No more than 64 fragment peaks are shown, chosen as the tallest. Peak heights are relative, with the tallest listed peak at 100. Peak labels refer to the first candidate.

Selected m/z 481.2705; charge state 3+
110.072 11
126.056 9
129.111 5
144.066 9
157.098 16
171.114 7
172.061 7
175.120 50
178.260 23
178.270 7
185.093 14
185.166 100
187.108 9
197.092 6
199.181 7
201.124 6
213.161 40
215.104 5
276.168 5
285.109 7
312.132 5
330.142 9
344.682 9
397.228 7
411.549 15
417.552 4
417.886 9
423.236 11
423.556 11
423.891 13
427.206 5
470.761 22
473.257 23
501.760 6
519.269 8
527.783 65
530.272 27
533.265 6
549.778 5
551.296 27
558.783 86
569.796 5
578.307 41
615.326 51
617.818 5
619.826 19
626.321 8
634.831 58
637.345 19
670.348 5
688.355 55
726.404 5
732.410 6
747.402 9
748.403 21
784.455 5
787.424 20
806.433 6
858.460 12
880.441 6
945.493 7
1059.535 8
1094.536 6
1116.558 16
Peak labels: 110.072 immonium H, 171.114 int. LG, 175.120 y1, 185.166 a2, 213.161 b2, 276.168 y2, 344.682 y5^2+, 423.236 y3, 501.760 y9^2+, 530.272 y10^2+, 549.778 y11-H2O^2+, 551.296 y4, 558.783 y11^2+, 615.326 y12^2+, 670.348 y5-H2O, 688.355 y5, 787.424 y6, 858.460 y7, 945.493 y8, 1059.535 y10, 1116.558 y11
Top candidate: VILGGGSAVHQFTR 0.99
Calculated mass: 1440.7837 Da
Precursor error: +4.1 ppm
Backbone bonds with an ion: 12 of 13
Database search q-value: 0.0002
Protein: Acyl-[acyl-carrier-protein]--UDP-N-acetylglucosamine O-acyltransferase (lpxA, Q2K8X7)
Measured neutral mass: 1440.790 Da
Residues the ladder does not order: V1-I2

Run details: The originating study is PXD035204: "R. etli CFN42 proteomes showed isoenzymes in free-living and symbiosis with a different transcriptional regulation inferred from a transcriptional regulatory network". The sample comes from Rhizobium etli CFN 42. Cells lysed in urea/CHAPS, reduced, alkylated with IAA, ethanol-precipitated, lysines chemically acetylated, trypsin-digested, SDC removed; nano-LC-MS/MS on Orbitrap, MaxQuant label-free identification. Experimental condition: strain: CFN42; material: bacteroids from root nodules; setting: symbiosis with Phaseolus vulgaris; time: 18 days post-inoculation. The digest was prepared with trypsin. The instrument was LTQ, and the fragmentation method was HCD.